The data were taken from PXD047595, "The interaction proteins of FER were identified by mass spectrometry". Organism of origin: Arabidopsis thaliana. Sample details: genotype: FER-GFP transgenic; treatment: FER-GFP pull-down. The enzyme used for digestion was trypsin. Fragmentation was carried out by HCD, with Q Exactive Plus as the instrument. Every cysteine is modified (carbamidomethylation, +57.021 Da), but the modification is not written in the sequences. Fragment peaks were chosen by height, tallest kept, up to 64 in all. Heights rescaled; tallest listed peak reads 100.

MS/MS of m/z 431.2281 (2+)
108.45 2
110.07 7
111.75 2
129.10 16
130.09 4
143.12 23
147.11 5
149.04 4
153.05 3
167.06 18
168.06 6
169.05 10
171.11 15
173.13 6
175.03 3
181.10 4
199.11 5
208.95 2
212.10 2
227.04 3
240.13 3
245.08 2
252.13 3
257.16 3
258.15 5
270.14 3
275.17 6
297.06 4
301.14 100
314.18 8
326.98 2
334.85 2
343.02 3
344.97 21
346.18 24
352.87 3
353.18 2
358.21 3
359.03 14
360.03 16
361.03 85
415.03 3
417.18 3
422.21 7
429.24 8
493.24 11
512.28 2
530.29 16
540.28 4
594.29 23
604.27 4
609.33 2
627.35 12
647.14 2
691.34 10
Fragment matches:
147.11 y1 +K
275.17 y2 +Q
422.21 y3 +M(ox)
493.24 y4 +A
594.29 y5 +T
691.34 y6 +P
346.18 y6²⁺
171.11 b2 +VA
129.10 y1-H2O
130.09 y1-NH3
257.16 y2-H2O
258.15 y2-NH3
358.21 y3-CH4SO
429.24 y4-CH4SO
530.29 y5-CH4SO
627.35 y6-CH4SO
314.18 y6-CH4SO²⁺
143.12 a2
252.13 internal-APT-H2O
270.14 internal-APT
417.18 internal-PTAM(ox)
Best hit: VAPTAM(ox)QK
Posterior probability: 99%
Competing matches: none close
Molecular formula: C36H64N10O12S | Monoisotopic mass: 860.4426 Da | Precursor mass error: -1.1 ppm | Matched intensity: 37% | Bonds covered: 6 of 7 | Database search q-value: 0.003 | Neutral mass: 860.442 Da | Residues whose order the peaks leave open: V1-A2